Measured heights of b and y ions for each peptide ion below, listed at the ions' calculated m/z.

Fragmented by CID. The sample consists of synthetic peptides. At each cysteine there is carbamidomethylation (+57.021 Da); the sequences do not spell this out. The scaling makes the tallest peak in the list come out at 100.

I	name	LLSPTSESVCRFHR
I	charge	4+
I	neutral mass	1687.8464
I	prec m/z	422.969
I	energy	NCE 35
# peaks
    227.1754 11 = b2
    314.2074 3 = b3
    321.1643 4 = y7³⁺
    388.1927 5 = y5²⁺
    393.1892 7 = y9³⁺
    411.2602 3 = b4
    437.7269 5 = y6²⁺
    459.2463 8 = y3
    481.2429 25 = y7²⁺
    488.2334 100 = y12³⁺
    512.3079 3 = b5
    525.9280 6 = y13³⁺
    545.7642 8 = y8²⁺
    589.2802 15 = y9²⁺
    639.8040 2 = y10²⁺
    688.3304 2 = y11²⁺
//

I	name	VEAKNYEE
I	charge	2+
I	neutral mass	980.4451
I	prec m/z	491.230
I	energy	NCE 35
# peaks
    148.0604 11 = y1
    229.1183 42 = b2
    277.1030 3 = y2
    300.1554 5 = b3
    417.7032 24 = b7²⁺
    428.2504 1 = b4
    440.1664 1 = y3
    441.6956 2 = y7²⁺
    542.2933 2 = b5
    554.2093 2 = y4
    682.3043 9 = y5
    705.3566 9 = b6
    753.3414 100 = y6
    834.3992 49 = b7
    882.3840 8 = y7
//

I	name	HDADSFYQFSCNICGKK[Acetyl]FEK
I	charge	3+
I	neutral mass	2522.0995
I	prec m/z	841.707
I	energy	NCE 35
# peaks
    253.0931 7 = b2
    276.1554 2 = y2
    297.1683 1 = y4²⁺
    324.1302 3 = b3
    337.1324 1 = b6²⁺
    361.2158 2 = y5²⁺
    389.7265 2 = y6²⁺
    418.6641 3 = b7²⁺
    423.2238 6 = y3
    439.1572 11 = b4
    469.7419 5 = y7²⁺
    526.1892 7 = b5
    556.2276 5 = b9²⁺
    583.3054 8 = y9²⁺
    593.3293 14 = y4
    599.7437 6 = b10²⁺
    663.3207 10 = y10²⁺
    673.2576 20 = b6
    679.7590 3 = b11²⁺
    706.8367 12 = y11²⁺
    721.4243 6 = y5
    736.7804 7 = b12²⁺
    778.4457 20 = y6
    780.3709 13 = y12²⁺
    793.3224 8 = b13²⁺
    836.3210 2 = b7
    873.3378 3 = b14²⁺
    901.8485 2 = b15²⁺
    925.9318 10 = y14²⁺
    938.4764 30 = y7
    964.3795 22 = b8
    965.8960 5 = b16²⁺
    999.4661 12 = y15²⁺
    1042.9821 58 = y16²⁺
    1050.9487 7 = b17²⁺
    1051.5604 14 = y8
    1100.4955 33 = y17²⁺
    1111.4480 26 = b9
    1124.4829 10 = b18²⁺
    1136.0140 100 = y18²⁺
    1165.6034 13 = y9
    1189.0043 8 = b19²⁺
    1193.5276 93 = y19²⁺
    1198.4800 14 = b10
    1325.6340 10 = y10
    1358.5106 4 = b11
    1412.6661 8 = y11
    1472.5536 5 = b12
    1559.7345 5 = y12
    1585.6376 5 = b13
    1745.6682 1 = b14
//